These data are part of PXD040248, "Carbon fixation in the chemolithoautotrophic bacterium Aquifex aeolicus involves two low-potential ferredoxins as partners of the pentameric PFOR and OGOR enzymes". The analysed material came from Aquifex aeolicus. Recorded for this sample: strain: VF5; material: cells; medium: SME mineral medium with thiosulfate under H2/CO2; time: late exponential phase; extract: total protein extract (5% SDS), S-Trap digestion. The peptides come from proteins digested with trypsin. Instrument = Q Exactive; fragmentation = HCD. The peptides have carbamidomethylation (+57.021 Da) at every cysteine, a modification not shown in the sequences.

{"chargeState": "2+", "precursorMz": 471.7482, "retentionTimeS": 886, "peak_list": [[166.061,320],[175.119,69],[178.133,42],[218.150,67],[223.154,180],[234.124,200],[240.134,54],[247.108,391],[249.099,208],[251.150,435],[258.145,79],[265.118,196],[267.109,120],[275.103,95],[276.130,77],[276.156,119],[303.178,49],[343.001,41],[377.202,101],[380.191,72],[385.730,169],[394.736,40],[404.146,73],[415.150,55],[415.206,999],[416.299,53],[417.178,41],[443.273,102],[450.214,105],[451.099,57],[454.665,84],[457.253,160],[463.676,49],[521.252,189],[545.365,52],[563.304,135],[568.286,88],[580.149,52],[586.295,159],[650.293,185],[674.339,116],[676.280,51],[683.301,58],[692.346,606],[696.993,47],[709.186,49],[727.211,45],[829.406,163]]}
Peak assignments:
m/z 276.156: y2 +EK
m/z 377.202: y3 +T
m/z 563.304: y5 +SV
m/z 692.346: y6 +E
m/z 829.406: y7 +H
m/z 415.206: y7 2+
m/z 251.150: b2 +IH
m/z 380.191: b3 +E
m/z 258.145: y2-H2O
m/z 674.339: y6-H2O
m/z 223.154: a2
m/z 249.099: internal HE-H2O
m/z 267.109: internal HE
Leading candidate: IHESVTEK
Confidence in the match: 99%
PTMs: none; Formula: C40H67N11O15; Error: +0.0 ppm; Share of listed intensity explained: 48%; Backbone bonds with an ion: 5 of 7; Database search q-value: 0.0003; Order taken from the database: S4-V5, E7-K8